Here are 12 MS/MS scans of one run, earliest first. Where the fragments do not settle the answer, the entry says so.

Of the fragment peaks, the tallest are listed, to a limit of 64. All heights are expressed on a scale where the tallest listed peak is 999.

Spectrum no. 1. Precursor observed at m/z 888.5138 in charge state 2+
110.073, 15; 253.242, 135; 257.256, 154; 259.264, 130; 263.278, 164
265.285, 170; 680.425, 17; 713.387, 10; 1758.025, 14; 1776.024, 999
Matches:
#1 [TMTpro]-HVGDLGNVTAGK[TMTpro] 60%
Observed mass: 1775.013 Da
What each peak is: 680.425 = y4, 713.387 = b4, 1776.024 = parent, 110.073 = H immonium

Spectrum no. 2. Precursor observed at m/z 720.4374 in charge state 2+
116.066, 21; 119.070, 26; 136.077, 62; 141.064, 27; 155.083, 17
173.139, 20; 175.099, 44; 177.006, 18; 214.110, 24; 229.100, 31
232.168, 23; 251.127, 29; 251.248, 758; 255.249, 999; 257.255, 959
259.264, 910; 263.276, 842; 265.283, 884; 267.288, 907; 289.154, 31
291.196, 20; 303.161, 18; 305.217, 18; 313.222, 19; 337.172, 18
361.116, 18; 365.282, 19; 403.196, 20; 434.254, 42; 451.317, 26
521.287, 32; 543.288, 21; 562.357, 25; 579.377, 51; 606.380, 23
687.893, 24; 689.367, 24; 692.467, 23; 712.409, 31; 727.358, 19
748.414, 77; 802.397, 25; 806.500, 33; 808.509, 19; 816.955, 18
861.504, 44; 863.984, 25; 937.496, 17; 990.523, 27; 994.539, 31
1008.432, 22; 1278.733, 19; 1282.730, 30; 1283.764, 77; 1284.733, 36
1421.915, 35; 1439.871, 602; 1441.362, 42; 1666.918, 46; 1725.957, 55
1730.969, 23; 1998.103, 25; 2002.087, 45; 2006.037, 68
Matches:
#1 [TMTpro]-ESINLQK[TMTpro] 90%
Molecular formula: C51[13C]14H112N12[15N]4O19
Monoisotopic mass: 1438.8641 Da
Precursor mass error: -2.7 ppm
Observed mass: 1438.860 Da
What each peak is: 451.317 = y1 +K[TMTpro], 579.377 = y2 +Q, 692.467 = y3 +L, 806.500 = y4 +N, 434.254 = b1 +[TMTpro]-E, 521.287 = b2 +S, 748.414 = b4 +IN, 861.504 = b5 +L, 562.357 = y2-NH3, 606.380 = a3, 1439.871 = parent

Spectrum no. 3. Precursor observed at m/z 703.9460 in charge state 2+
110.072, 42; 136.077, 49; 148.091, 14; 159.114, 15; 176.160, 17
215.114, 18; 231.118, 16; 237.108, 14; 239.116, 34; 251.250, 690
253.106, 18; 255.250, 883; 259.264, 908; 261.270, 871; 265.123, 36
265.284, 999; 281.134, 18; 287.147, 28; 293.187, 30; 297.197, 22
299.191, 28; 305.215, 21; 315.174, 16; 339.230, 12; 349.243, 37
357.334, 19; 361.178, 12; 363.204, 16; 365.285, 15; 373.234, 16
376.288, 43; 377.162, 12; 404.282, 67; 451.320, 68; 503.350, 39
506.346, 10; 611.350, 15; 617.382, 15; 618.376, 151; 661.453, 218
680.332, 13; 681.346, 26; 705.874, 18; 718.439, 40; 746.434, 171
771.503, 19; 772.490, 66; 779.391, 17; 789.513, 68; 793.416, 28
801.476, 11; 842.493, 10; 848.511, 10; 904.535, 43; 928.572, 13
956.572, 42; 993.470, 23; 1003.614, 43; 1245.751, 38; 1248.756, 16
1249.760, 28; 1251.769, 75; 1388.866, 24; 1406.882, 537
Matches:
#1 [TMTpro]-VVDQPLK[TMTpro] 90%
Molecular formula: C52[13C]14H113N11[15N]4O17
Monoisotopic mass: 1405.8790 Da
Precursor mass error: -1.1 ppm
Observed mass: 1405.877 Da
What each peak is: 451.320 = y1 +K[TMTpro], 661.453 = y3 +PL, 789.513 = y4 +Q, 904.535 = y5 +D, 1003.614 = y6 +V, 404.282 = b1 +[TMTpro]-V, 503.350 = b2 +V, 618.376 = b3 +D, 746.434 = b4 +Q, 956.572 = b6 +PL, 771.503 = y4-H2O, 772.490 = y4-NH3, 376.288 = a1, 718.439 = a4, 928.572 = a6, 1406.882 = parent, 305.215 = whole tag

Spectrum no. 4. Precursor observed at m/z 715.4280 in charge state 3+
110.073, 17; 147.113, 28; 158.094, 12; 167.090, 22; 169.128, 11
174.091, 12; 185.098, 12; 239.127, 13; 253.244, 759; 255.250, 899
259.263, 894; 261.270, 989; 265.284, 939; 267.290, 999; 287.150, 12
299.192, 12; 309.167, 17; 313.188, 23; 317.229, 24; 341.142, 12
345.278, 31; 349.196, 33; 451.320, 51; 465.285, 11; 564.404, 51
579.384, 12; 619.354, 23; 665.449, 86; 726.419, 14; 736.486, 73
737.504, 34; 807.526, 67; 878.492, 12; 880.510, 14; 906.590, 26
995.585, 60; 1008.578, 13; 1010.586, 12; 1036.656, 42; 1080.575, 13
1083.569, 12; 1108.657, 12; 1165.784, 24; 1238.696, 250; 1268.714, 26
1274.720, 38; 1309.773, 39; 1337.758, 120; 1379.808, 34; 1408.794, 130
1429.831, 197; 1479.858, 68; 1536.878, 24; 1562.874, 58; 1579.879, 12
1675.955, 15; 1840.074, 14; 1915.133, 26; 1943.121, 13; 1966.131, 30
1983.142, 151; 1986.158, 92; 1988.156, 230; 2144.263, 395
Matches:
#1 [TMTpro]-K[TMTpro]SPDSDVAATLK[TMTpro] 90%
Molecular formula: C76[13C]21H165N17[15N]6O29
Monoisotopic mass: 2143.2670 Da
Precursor mass error: -2.3 ppm
Observed mass: 2143.262 Da
What each peak is: 451.320 = y1 +K[TMTpro], 564.404 = y2 +L, 665.449 = y3 +T, 736.486 = y4 +A, 807.526 = y5 +A, 906.590 = y6 +V, 1108.657 = y8 +SD, 737.504 = b1 +[TMTpro]-K[TMTpro], 1238.696 = b6, 1337.758 = b7 +V, 1408.794 = b8 +A, 1479.858 = b9 +A, 1562.874 = b10-H2O, 1675.955 = b11-H2O, 2144.263 = parent

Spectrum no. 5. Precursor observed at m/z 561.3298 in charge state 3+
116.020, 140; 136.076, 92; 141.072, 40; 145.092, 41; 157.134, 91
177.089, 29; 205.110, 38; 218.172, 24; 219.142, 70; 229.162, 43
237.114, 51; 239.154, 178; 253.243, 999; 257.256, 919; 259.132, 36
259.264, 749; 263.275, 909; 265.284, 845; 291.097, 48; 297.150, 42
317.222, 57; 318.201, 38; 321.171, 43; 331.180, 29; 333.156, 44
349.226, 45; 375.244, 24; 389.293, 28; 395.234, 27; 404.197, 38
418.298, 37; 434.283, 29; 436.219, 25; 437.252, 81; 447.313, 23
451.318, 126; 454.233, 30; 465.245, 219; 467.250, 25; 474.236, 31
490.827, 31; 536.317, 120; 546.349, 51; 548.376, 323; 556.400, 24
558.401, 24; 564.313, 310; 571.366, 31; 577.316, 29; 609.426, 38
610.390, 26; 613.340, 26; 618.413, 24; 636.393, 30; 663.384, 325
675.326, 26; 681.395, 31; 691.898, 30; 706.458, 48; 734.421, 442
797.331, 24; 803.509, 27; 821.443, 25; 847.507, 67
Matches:
#1 [TMTpro]-C[Carbamidomethyl]VVALATDPK[TMTpro] 99%
Molecular formula: C62[13C]14H130N14[15N]4O21S
Monoisotopic mass: 1680.9730 Da
Precursor mass error: -3.2 ppm
Observed mass: 1680.968 Da
What each peak is: 451.318 = y1 +K[TMTpro], 548.376 = y2 +P, 465.245 = b1 +[TMTpro]-C[Carbamidomethyl], 564.313 = b2 +V, 663.384 = b3 +V, 734.421 = b4 +A, 847.507 = b5 +L, 437.252 = a1, 536.317 = a2

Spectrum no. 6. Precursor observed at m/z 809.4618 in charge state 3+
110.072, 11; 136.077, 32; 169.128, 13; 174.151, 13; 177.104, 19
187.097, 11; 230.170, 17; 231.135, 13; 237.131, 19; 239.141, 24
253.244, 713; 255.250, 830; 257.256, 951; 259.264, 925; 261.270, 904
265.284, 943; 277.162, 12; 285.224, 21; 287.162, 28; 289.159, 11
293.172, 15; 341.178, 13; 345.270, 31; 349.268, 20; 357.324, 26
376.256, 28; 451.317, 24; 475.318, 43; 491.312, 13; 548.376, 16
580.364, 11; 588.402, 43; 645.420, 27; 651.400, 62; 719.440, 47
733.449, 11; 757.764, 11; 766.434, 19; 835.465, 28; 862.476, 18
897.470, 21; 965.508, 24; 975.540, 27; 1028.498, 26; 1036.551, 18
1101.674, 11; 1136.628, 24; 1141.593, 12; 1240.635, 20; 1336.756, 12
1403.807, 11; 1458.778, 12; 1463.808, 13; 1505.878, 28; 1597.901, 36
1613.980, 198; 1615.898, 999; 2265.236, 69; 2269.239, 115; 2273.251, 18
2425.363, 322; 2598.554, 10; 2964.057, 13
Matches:
#1 [TMTpro]-VSLEEIYSGC[Carbamidomethyl]TK[TMTpro]K[TMTpro] 90%
Molecular formula: C89[13C]21H183N19[15N]6O32S
Monoisotopic mass: 2425.3708 Da
Precursor mass error: -3.0 ppm
Observed mass: 2425.364 Da
What each peak is: 451.317 = y1 +K[TMTpro], 491.312 = b2 +[TMTpro]-VS, 733.449 = b4 +LE, 862.476 = b5 +E, 136.077 = Y immonium
Likely also present: [TMTpro]-AVLMMDAEK[TMTpro] (2+, m/z 808.45): 475.318 = b2, 580.364 = y2, 588.402 = b3, 651.400 = y3, 719.440 = b4, 897.470 = y5, 965.508 = b6, 1036.551 = b7, 1141.593 = y7

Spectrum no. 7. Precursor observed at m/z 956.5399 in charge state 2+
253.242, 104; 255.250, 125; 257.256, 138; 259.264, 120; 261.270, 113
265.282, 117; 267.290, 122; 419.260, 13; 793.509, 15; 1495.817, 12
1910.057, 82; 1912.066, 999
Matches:
#1 [TMTpro]-NPTMEEITAVAK[TMTpro] 60%
Observed mass: 1911.065 Da
What each peak is: 793.509 = y5, 419.260 = b1 +[TMTpro]-N, 1912.066 = parent

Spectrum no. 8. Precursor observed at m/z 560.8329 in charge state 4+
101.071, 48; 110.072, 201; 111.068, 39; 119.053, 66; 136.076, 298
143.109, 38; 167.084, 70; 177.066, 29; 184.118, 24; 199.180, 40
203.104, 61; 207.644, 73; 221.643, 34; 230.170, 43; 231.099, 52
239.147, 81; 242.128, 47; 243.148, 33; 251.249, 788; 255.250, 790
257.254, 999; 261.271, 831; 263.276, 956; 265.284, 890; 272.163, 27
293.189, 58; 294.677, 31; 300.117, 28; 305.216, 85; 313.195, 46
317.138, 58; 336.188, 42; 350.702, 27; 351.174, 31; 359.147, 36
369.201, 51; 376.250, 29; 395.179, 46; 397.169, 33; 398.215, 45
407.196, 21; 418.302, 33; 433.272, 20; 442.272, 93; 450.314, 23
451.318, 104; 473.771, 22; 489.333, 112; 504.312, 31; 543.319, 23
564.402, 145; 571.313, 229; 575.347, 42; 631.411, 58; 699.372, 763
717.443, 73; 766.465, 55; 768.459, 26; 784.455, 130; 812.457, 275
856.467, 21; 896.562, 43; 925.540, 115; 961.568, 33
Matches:
#1 [TMTpro]-HEQILILEPPSDLK[TMTpro] 99%
Molecular formula: C90[13C]14H172N20[15N]4O29
Monoisotopic mass: 2239.3073 Da
Precursor mass error: -2.1 ppm
Observed mass: 2239.302 Da
What each peak is: 451.318 = y1 +K[TMTpro], 564.402 = y2 +L, 766.465 = y4 +SD, 442.272 = b1 +[TMTpro]-H, 571.313 = b2 +E, 699.372 = b3 +Q, 812.457 = b4 +I, 925.540 = b5 +L, 398.215 = b4-NH3 2+, 543.319 = a2, 300.117 = PSD internal, 397.169 = PPSD internal, 101.071 = Q immonium, 110.072 = H immonium, 305.216 = whole tag

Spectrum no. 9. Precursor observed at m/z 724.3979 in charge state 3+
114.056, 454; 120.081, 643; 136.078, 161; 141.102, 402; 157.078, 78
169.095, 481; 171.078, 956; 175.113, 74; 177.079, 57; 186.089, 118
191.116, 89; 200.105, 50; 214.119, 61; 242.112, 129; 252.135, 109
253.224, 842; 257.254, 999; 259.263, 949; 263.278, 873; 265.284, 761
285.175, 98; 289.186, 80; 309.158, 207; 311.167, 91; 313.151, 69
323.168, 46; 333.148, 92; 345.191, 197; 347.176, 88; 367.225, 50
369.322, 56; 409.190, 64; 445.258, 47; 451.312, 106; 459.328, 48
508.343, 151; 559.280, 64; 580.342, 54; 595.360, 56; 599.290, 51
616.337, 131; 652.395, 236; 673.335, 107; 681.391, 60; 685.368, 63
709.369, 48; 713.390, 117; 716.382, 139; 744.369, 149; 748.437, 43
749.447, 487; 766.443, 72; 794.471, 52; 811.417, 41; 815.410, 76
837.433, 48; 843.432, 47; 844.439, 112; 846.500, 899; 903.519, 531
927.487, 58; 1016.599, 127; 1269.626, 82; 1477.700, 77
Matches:
#1 [Acetyl]-AGAAPATAFGQAVIGPPGSGK[TMTpro] 99%
Molecular formula: C91[13C]7H156N24[15N]2O29
Monoisotopic mass: 2170.1707 Da
Precursor mass error: +0.5 ppm
Observed mass: 2170.172 Da
What each peak is: 451.312 = y1 +K[TMTpro], 508.343 = y2 +G, 652.395 = y4 +GS, 749.447 = y5 +P, 846.500 = y6 +P, 903.519 = y7 +G, 1016.599 = y8 +I, 114.056 = b1 +[Acetyl]-A, 171.078 = b2 +G, 242.112 = b3 +A, 313.151 = b4 +A, 289.186 = y3-H2O 2+, 214.119 = a3, 200.105 = GAA internal, 252.135 = GPP internal, 309.158 = GPPG internal, 120.081 = F immonium

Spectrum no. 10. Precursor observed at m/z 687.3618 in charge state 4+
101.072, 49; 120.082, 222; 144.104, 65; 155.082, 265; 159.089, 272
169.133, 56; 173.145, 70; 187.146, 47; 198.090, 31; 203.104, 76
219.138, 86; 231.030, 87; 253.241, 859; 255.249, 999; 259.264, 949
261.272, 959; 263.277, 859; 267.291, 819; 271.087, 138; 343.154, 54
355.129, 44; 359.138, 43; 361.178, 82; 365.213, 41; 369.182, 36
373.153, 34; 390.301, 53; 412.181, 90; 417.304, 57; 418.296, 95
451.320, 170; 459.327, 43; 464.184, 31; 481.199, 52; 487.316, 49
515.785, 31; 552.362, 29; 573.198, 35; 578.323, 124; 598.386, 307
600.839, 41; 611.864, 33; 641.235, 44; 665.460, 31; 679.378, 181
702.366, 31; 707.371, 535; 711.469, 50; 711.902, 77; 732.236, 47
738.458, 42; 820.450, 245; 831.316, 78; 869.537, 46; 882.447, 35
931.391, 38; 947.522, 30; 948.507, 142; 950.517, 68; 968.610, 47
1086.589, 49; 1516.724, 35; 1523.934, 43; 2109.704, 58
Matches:
#1 [TMTpro]-LC[Carbamidomethyl]ELQPGEQC[Carbamidomethyl]C[Carbamidomethyl]VVGTLFK[TMTpro] 99%
Molecular formula: C107[13C]14H198N26[15N]4O35S3
Monoisotopic mass: 2745.4149 Da
Precursor mass error: +1.2 ppm
Observed mass: 2745.418 Da
What each peak is: 451.320 = y1 +K[TMTpro], 598.386 = y2 +F, 711.469 = y3 +L, 869.537 = y5 +GT, 968.610 = y6 +V, 418.296 = b1 +[TMTpro]-L, 578.323 = b2 +C[Carbamidomethyl], 707.371 = b3 +E, 820.450 = b4 +L, 948.507 = b5 +Q, 390.301 = a1, 679.378 = a3, 412.181 = QPGE internal, 732.236 = PGEQC[Carbamidomethyl]C[Carbamidomethyl] internal, 120.082 = F immonium

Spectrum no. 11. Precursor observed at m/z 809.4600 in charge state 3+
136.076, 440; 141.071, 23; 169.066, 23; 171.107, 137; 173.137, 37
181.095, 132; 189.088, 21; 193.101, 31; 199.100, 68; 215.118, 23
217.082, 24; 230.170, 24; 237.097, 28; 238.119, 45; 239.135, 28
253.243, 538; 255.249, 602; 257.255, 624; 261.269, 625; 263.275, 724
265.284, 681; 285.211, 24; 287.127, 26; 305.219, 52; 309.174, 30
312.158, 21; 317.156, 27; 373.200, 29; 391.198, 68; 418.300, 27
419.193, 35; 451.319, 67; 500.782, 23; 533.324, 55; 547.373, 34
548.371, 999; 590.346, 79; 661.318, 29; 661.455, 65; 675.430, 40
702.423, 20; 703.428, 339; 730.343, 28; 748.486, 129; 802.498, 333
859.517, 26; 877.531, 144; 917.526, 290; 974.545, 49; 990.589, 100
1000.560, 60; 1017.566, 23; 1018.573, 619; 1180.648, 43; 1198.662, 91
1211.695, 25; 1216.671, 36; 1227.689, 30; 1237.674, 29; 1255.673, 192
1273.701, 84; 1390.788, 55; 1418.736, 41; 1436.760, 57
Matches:
#1 [TMTpro]-LDGLVDTPTGYIESLPK[TMTpro] 99%
Molecular formula: C98[13C]14H182N20[15N]4O34
Monoisotopic mass: 2425.3601 Da
Precursor mass error: -0.8 ppm
Observed mass: 2425.358 Da
What each peak is: 451.319 = y1 +K[TMTpro], 548.371 = y2 +P, 661.455 = y3 +L, 748.486 = y4 +S, 877.531 = y5 +E, 418.300 = b1 +[TMTpro]-L, 533.324 = b2 +D, 590.346 = b3 +G, 703.428 = b4 +L, 802.498 = b5 +V, 917.526 = b6 +D, 1018.573 = b7 +T, 1216.671 = b9 +PT, 1273.701 = b10 +G, 1436.760 = b11 +Y, 859.517 = y5-H2O, 1390.788 = y10-H2O, 1000.560 = b7-H2O, 1198.662 = b9-H2O, 1255.673 = b10-H2O, 1418.736 = b11-H2O, 675.430 = a4, 189.088 = DT-CO internal, 217.082 = DT internal, 419.193 = PTGY internal, 661.318 = PTGYIE internal, 136.076 = Y immonium

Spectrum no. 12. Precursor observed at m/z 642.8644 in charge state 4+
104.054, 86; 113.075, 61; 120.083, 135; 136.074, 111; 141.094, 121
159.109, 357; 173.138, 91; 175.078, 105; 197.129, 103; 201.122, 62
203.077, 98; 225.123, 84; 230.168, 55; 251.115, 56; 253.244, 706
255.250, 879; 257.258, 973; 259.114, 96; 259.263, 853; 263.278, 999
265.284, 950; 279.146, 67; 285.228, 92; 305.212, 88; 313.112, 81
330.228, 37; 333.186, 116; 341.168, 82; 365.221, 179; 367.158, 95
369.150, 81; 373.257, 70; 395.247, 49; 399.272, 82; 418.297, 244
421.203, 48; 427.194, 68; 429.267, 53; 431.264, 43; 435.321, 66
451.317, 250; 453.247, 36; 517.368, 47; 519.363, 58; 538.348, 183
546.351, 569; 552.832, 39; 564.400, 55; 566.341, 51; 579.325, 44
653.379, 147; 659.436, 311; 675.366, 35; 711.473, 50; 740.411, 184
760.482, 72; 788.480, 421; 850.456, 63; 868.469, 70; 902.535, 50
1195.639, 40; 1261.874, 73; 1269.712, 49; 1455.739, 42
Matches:
#1 [TMTpro]-LQLELDSVTGLLNQSDSK[TMTpro] 99%
Molecular formula: C99[13C]14H192N24[15N]4O38
Monoisotopic mass: 2567.4303 Da
Precursor mass error: -0.7 ppm
Observed mass: 2567.428 Da
What each peak is: 451.317 = y1 +K[TMTpro], 538.348 = y2 +S, 653.379 = y3 +D, 740.411 = y4 +S, 868.469 = y5 +Q, 418.297 = b1 +[TMTpro]-L, 546.351 = b2 +Q, 659.436 = b3 +L, 788.480 = b4 +E, 850.456 = y5-H2O, 675.366 = y10-NH3 2+, 760.482 = a4, 305.212 = whole tag

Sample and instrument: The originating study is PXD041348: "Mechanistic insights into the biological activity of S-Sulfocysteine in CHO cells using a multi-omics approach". The sample was prepared from Cricetulus griseus. The sample was digested using trypsin. Instrument = timsTOF Pro.